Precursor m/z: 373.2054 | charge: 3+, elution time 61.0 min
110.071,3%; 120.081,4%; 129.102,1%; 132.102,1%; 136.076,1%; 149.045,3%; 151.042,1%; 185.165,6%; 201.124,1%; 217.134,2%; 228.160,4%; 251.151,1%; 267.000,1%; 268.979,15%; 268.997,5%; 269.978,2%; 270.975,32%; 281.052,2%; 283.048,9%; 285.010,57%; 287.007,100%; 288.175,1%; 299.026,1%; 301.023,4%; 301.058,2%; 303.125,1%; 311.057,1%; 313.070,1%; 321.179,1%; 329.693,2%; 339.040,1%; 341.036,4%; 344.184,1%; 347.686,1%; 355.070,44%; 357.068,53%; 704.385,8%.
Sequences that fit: {"IHYDRITSL": "good"}
Monoisotopic mass: 1116.5928 Da
Bonds covered: 3 of 8
Protein: RNA helicase aquarius (AQR, O60306)
Residues: 329-337
Taxon: Homo sapiens
Precursor neutral mass: 1116.594 Da
Interpreted peaks: [(704.385, "y6"), (110.071, "imm. H"), (132.102, "y1"), (201.124, "y2-H2O"), (344.184, "y6-NH3(2+)"), (251.151, "b2"), (136.076, "imm. Y")]

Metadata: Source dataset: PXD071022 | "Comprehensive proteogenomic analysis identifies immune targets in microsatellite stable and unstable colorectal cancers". The sample material stems from Homo sapiens. Experimental condition: material: primary tumor tissue (colon); clinical group: colorectal adenocarcinoma; extract: HLA class I peptides (W6/32 immunoprecipitation). The workflow contained no protease digestion step. Instrument = Orbitrap Ascend.